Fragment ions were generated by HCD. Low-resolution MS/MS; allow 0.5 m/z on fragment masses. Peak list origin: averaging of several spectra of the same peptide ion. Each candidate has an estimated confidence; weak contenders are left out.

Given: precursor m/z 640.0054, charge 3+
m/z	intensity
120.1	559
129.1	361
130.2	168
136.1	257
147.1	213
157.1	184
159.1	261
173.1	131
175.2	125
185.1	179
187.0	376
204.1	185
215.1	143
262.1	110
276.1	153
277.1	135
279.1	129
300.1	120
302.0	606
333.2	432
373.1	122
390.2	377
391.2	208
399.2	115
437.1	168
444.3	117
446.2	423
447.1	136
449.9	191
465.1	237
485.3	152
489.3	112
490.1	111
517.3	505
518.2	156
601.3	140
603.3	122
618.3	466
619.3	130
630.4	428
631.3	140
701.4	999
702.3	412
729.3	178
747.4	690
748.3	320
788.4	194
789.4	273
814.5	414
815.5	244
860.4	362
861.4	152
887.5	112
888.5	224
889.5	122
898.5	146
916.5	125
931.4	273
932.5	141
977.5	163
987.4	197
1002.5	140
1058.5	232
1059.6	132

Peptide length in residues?
Length: 18 residues.

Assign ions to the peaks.
y1 147.1
y2 276.1
y3 333.2
y4 446.2
y5 517.3
y6 618.3
y7 747.4
y8 860.4
y9 931.4
y10 1002.5
b4 444.3
b8 916.5
b9 987.4
b10 1058.5
b13²⁺ 701.4
y1-H2O 129.1
b8-H2O 898.5
b9-H2O²⁺ 485.3
a8 888.5
y4 M+1 447.1
y5 M+1 518.2
y6 M+1 619.3
y7 M+1 748.3
y8 M+1 861.4
y9 M+1 932.5
b10 M+1 1059.6

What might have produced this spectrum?
VKSEEELTAAIETALGEK
P(correct): 99%

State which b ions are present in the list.
b4, b8, b9, b10 and b13.